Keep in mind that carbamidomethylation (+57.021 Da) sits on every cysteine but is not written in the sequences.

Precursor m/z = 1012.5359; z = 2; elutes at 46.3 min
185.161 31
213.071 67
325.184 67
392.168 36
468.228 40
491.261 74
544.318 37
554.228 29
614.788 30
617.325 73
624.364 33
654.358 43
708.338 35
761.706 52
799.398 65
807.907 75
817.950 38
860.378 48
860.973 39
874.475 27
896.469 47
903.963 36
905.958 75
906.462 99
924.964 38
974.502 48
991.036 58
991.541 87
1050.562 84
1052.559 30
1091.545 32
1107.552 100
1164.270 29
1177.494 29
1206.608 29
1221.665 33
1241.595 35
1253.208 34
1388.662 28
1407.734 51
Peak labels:
491.261,y4
617.325,b6
654.358,internal PLVCIA
860.973,y14++
903.963,b15++
974.502,b8
1050.562,y9
1206.608,b10-H2O
1221.665,y10
1407.734,y11
Shortlist:
#1 TAMSLLWK(+43.01)SYPLVCIAK, probability 40%

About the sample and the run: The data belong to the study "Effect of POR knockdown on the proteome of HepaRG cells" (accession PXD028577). Biological source: Homo sapiens. Proteins were cut into peptides with trypsin. The data come from 6550 iFunnel Q-TOF LC/MS.